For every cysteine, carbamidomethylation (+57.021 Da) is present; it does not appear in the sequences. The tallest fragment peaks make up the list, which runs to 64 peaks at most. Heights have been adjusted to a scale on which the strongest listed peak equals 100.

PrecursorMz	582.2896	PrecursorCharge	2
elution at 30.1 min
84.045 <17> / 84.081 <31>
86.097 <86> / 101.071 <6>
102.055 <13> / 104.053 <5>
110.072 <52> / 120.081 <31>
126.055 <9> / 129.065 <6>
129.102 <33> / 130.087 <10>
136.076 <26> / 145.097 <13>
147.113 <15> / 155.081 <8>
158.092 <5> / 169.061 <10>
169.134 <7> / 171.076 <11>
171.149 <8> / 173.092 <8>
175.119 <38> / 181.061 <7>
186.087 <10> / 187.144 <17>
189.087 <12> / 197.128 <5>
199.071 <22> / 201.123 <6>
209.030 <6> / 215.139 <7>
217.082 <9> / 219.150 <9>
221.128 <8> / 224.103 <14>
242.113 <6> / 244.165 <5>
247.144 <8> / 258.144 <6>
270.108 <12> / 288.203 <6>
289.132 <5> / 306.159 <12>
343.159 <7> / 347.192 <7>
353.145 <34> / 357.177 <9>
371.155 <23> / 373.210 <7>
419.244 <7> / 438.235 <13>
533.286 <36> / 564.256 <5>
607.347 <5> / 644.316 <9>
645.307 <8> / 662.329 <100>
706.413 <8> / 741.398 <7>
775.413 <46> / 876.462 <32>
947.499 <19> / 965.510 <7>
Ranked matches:
#1 ESATIENLMR 0.99
Modifications: none
Monoisotopic mass: 1162.5652 Da
Mass error: -0.5 ppm
Backbone bonds with an ion: 8 of 9
Residues whose order the peaks leave open: E1-S2
Ions assigned: 84.05: immonium E-18, 86.10: immonium L/I, 102.06: a1, 104.05: immonium M, 145.10: int(AT-28), 155.08: int(AT-18), 158.09: y1-17, 173.09: int(AT), 175.12: y1, 187.14: int(TI-28), 189.09: a2, 197.13: int(TI-18), 199.07: b2-18, 215.14: int(TI), 217.08: b2, 270.11: b3-18, 289.13: y2-17, 306.16: y2, 357.18: int(IEN), 371.16: b4-18, 373.21: int(SATI), 419.24: y3, 533.29: y4, 644.32: y5-18, 645.31: y5-17, 662.33: y5, 775.41: y6, 876.46: y7, 947.50: y8

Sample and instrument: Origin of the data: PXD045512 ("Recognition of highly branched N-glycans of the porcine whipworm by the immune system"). Taxon: Trichuris suis. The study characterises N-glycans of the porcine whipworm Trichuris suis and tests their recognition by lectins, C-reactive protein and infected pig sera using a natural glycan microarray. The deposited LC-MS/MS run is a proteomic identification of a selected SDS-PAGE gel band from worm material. SDS-PAGE band excised, reduced, alkylated, in-gel trypsin digestion; nano-LC on Acclaim PepMap C18 (25 cm) with acetonitrile/formic acid gradient; Q Exactive HF Orbitrap, positive mode, top-10 HCD data-dependent acquisition. For digestion, trypsin was used.